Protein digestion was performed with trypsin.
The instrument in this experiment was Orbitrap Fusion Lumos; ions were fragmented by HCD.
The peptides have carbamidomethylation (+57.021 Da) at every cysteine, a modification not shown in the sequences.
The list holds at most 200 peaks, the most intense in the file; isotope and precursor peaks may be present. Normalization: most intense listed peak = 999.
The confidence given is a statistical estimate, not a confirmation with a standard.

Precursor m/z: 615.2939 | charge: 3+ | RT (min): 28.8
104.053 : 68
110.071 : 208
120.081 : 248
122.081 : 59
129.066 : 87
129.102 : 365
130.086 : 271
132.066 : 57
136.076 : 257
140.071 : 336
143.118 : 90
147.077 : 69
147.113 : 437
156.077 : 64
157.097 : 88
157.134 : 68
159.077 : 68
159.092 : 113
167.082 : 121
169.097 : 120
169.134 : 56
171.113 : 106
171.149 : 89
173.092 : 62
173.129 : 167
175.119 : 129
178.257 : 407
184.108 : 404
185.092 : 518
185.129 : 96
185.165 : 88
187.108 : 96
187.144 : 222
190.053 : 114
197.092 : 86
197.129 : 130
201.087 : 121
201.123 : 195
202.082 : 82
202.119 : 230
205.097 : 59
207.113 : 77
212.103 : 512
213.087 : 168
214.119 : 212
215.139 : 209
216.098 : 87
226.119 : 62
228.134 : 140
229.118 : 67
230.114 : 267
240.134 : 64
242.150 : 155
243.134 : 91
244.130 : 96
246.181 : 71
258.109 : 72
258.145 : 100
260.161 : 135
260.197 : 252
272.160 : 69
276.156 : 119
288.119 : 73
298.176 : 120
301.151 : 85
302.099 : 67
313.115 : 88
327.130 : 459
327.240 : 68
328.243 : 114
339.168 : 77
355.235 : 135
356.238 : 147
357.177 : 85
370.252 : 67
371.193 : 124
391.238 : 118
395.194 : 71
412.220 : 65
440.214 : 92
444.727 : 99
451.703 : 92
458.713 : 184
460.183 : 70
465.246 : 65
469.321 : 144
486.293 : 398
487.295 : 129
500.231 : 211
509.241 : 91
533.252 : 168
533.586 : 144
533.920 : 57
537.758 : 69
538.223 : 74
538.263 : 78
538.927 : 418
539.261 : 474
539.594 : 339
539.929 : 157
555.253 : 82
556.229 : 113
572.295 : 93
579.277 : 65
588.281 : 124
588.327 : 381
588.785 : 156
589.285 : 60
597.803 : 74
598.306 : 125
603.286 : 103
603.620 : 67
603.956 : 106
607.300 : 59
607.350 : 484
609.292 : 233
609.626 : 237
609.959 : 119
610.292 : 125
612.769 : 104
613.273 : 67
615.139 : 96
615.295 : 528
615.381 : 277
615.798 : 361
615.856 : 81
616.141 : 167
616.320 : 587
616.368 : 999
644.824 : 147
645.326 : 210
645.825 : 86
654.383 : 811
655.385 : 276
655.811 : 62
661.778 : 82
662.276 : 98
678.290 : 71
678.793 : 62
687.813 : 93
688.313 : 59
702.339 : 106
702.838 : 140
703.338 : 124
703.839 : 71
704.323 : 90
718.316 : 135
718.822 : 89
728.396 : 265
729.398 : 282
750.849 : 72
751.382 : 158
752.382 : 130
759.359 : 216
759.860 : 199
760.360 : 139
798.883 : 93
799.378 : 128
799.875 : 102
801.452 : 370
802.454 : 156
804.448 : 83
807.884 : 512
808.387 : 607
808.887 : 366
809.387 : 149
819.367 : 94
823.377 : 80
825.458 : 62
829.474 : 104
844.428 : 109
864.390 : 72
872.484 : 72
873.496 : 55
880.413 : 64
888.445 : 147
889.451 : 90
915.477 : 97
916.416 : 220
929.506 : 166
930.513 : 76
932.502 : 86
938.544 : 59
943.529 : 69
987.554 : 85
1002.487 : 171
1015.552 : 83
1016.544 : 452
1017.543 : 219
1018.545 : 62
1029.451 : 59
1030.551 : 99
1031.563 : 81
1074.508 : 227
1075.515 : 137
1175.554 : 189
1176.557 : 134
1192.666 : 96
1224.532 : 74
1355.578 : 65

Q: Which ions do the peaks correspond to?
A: y1 at 147.113; y2 at 260.197; y3 at 391.238; y6 at 751.382; y7 at 888.445; y7^2 at 444.727; y9 at 1074.508; y9^2 at 537.758; y10 at 1175.554; y10^2 at 588.281; y11^2 at 644.824; y12^2 at 702.339; y13^2 at 759.359; y14^2 at 807.884; y14^3 at 538.927; b2 at 230.114; y1-H2O at 129.102; y1-NH3 at 130.086; y10-H2O^2 at 579.277; y13-NH3^2 at 750.849; y14-H2O^2 at 798.883; y14-NH3^2 at 799.378; b2-H2O at 212.103; b2-NH3 at 213.087; b5-H2O at 538.223; b12-H2O^2 at 661.778; b13-H2O^2 at 718.316; a2 at 202.119; p-H2O^3 at 609.292; p^3 at 615.295; int. LTG at 272.160; int. TGE at 288.119; int. PND at 327.130; int. PNDL at 440.214; imm M at 104.053; imm H at 110.071; y9^2 M+1 at 538.263; y14^3 M+1 at 539.261; y14^3 M+2 at 539.594; y14^3 M+3 at 539.929; y10^2 M+1 at 588.785; y10^2 M+2 at 589.285; p-H2O^3 M+1 at 609.626; p-H2O^3 M+2 at 609.959; p-H2O^3 M+3 at 610.292; y11^2 M+1 at 645.326; y11^2 M+2 at 645.825; b12-H2O^2 M+1 at 662.276; y12^2 M+1 at 702.838; y12^2 M+2 at 703.338; y12^2 M+3 at 703.839; b13-H2O^2 M+1 at 718.822; y6 M+1 at 752.382; y13^2 M+1 at 759.860; y13^2 M+2 at 760.360; y14-NH3^2 M+1 at 799.875; y14^2 M+1 at 808.387; y14^2 M+2 at 808.887; y14^2 M+3 at 809.387; y7 M+1 at 889.451; y9 M+1 at 1075.515; y10 M+1 at 1176.557

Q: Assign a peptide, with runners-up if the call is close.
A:
1. QTPNDLTGEHSCIMLK (confidence 99%)